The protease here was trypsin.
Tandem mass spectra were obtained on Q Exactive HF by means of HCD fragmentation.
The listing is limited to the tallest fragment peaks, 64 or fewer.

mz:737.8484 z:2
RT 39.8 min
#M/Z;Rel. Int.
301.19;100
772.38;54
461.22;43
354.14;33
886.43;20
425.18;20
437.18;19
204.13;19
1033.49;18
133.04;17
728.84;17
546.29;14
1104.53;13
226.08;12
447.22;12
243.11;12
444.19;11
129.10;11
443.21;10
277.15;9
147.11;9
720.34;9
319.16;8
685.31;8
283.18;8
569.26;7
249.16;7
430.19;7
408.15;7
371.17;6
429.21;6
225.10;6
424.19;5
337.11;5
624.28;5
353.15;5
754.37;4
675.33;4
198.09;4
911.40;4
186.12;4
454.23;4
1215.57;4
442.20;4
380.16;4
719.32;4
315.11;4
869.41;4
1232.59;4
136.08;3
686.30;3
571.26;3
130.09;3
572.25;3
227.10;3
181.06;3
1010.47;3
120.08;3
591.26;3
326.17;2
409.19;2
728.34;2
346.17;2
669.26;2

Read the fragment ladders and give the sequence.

The precursor, m/z 737.8484 with charge state 2+, has neutral mass 1473.682 Da.

From a start of water plus a proton (19.018), the y ions read from the C-terminal end:
y1 147.11: +128.09 = K
y2 204.13: +57.02 = G
y3 319.16: +115.03 = D
y4 447.22: +128.06 = Q
y5 546.29: +99.07 = V
y6 675.33: +129.04 = E
y7 772.38: +97.05 = P
y8 886.43: +114.05 = N
y9 1033.49: +147.06 = F
y10 1104.53: +71.04 = A
y11 1232.59: +128.06 = Q
Delta (MH+ - last y): 242.10 = a gap that may be N + Q (this step gives no order)

With a proton (1.007) as the starting point, the b ladder from the N-terminus reads:
b2 243.11: +242.10 = a gap that may be N + Q (this step gives no order)
b3 371.17: +128.06 = Q
b4 442.20: +71.03 = A

That gives {242.10}QAFNPEVQDGK; these steps do not settle the rest.

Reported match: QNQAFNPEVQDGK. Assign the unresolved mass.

242.10: QN, 242.102 by calculation
Its calculated mass is 1473.685 Da, and the precursor gives 1473.682.

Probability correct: 99%
Matched peaks:
147.11	y1 +K
204.13	y2 +G
319.16	y3 +D
447.22	y4 +Q
546.29	y5 +V
675.33	y6 +E
772.38	y7 +P
886.43	y8 +N
1033.49	y9 +F
1104.53	y10 +A
1232.59	y11 +Q
243.11	b2 +QN
371.17	b3 +Q
442.20	b4 +A
129.10	y1-H2O
130.09	y1-NH3
186.12	y2-H2O
429.21	y4-H2O
430.19	y4-NH3
754.37	y7-H2O
1215.57	y11-NH3
225.10	b2-H2O
226.08	b2-NH3
353.15	b3-H2O
354.14	b3-NH3
424.19	b4-H2O
425.18	b4-NH3
571.26	b5-H2O
572.25	b5-NH3
685.31	b6-H2O
911.40	b8-H2O
1010.47	b9-H2O
728.84	p-H2O^2+
227.10	internal PE
326.17	internal PEV
454.23	internal PEVQ
461.22	internal NQAF
569.26	internal PEVQD
120.08	imm(F)